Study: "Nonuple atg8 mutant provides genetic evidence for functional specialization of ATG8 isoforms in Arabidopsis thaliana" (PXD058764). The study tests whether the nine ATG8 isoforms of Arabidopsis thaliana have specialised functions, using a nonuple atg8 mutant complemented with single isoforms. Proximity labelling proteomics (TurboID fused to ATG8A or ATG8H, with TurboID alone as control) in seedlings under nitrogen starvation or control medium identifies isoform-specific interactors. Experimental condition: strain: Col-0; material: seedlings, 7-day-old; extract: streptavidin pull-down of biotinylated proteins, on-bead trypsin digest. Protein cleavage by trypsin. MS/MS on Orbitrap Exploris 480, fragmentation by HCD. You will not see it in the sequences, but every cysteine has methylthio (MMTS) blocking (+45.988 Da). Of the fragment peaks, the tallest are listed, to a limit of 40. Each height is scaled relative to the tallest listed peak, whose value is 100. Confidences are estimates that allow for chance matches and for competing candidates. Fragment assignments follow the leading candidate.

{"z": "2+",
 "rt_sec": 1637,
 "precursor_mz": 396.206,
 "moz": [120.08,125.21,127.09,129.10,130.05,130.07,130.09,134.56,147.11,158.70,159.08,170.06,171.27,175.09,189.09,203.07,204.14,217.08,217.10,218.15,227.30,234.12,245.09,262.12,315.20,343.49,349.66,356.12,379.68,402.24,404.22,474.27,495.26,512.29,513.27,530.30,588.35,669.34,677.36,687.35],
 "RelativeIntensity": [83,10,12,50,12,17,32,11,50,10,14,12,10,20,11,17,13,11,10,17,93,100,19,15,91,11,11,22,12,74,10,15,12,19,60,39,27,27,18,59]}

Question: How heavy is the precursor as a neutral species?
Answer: The calculation (m/z − 1.00728) × 2 returns 790.397 Da.

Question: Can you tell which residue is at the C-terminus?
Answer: Lysine, symbol K.

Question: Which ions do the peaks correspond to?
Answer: 147.11 -> y1; 218.15 -> y2; 315.20 -> y3; 402.24 -> y4; 530.30 -> y5; 677.36 -> y6; 262.12 -> b2; 129.10 -> y1-H2O; 130.09 -> y1-NH3; 512.29 -> y5-H2O; 513.27 -> y5-NH3; 245.09 -> b2-NH3; 234.12 -> a2; 120.08 -> imm. F

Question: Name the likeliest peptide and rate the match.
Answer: NFQSPAK (0.99)

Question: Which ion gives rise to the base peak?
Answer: For m/z 234.12, the assignment is a2: the first 2 residues (NF), charge 1+, minus CO.

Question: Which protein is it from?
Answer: LIM domain-containing protein WLIM2a (WLIN2A, O04193), residues 75 to 81; number of other genes with the same peptide: 3.

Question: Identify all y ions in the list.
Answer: y1, y2, y3, y4, y5 and y6.